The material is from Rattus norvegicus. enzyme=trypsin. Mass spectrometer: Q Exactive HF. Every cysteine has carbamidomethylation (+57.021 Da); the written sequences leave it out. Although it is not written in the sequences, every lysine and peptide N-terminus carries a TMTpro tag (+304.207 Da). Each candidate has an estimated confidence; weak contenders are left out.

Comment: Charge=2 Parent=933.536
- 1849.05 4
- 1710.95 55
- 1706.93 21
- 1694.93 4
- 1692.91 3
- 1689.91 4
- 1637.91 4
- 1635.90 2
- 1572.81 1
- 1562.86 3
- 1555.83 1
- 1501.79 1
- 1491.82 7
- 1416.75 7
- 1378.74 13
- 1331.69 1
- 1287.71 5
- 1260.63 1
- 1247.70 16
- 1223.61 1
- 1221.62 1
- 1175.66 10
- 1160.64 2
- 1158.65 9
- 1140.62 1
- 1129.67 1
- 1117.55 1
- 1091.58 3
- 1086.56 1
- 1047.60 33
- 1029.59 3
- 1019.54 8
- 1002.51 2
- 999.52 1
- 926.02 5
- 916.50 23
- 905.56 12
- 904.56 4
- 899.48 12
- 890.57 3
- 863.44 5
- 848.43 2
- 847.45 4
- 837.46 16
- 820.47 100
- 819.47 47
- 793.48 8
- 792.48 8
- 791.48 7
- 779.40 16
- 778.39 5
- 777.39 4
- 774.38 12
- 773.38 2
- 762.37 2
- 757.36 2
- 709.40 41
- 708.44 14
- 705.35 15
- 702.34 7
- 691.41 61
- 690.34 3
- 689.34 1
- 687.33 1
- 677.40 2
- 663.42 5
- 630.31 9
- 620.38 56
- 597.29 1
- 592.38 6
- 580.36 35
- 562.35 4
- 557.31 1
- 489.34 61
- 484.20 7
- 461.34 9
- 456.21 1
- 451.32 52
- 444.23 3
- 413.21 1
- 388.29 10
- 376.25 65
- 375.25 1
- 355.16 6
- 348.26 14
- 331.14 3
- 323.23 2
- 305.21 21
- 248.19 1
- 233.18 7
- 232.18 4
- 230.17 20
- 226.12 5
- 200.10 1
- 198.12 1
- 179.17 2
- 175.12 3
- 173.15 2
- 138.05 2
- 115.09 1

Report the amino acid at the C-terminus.
K, lysine.

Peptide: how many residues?
Peptide length = 11 residues.

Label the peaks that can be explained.
451.32 y1 +K
580.36 y2 +E
709.40 y3 +E
837.46 y4 +Q
1047.60 y6 +LP
1175.66 y7 +Q
376.25 b1 +A
489.34 b2 +I
620.38 b3 +M
691.41 b4 +A
819.47 b5 +Q
562.35 y2-H2O
916.50 y5-H2O
348.26 a1
461.34 a2
592.38 a3
663.42 a4
791.48 a5
198.12 internal PQ-CO
200.10 internal AQ
226.12 internal PQ
331.14 internal MAQ
355.16 internal PQE
444.23 internal IMAQ
484.20 internal PQEE
305.21 intact tag

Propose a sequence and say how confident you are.
AIMAQLPQEEK (firm)